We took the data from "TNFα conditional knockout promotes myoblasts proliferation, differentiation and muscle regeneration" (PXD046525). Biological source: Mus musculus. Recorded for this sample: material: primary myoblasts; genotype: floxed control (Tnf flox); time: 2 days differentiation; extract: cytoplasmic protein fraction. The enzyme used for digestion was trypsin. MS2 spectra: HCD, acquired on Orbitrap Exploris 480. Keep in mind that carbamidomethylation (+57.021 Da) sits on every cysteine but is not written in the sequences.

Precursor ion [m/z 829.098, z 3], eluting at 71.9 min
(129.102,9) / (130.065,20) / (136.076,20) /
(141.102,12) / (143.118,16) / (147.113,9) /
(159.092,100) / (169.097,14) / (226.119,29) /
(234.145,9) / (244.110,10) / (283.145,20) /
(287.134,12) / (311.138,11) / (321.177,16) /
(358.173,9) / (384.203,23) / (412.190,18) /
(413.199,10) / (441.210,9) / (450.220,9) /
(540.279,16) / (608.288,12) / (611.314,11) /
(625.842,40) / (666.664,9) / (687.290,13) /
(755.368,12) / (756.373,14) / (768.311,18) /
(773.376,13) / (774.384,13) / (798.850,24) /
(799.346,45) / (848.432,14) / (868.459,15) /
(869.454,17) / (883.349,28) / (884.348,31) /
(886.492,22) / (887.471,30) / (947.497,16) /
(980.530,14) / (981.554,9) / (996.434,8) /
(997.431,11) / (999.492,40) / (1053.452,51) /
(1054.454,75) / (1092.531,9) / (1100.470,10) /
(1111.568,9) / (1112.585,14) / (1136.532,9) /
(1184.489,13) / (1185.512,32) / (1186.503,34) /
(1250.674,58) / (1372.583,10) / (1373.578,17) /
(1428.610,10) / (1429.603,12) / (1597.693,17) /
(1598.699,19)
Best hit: YFTNPQISQGVPGDTLELLHQK
Est. probability: 90%
Modified residues: none
Formula: C112H173N29O35
Calculated mass: 2484.2649 Da
Intensity explained: 17%
Bonds covered: 7 of 21
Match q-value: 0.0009
Protein match: TBC1 domain family member 2B (Tbc1d2b, Q3U0J8)
Protein positions: 382-403
Protein's organism: Mus musculus
Observed mass: 2484.272 Da
Order not fixed by the main ion series: Y1-F2, P5-G10, P12-D14, T15-Q21
Labelled peaks: y1-H2O 129.102; immonium Y 136.076; y1 147.113; a2 283.145; b2 311.138; b3 412.190; y11(2+) 625.842; y18(2+) 980.530; y8 981.554; b10 1136.532; y11 1250.674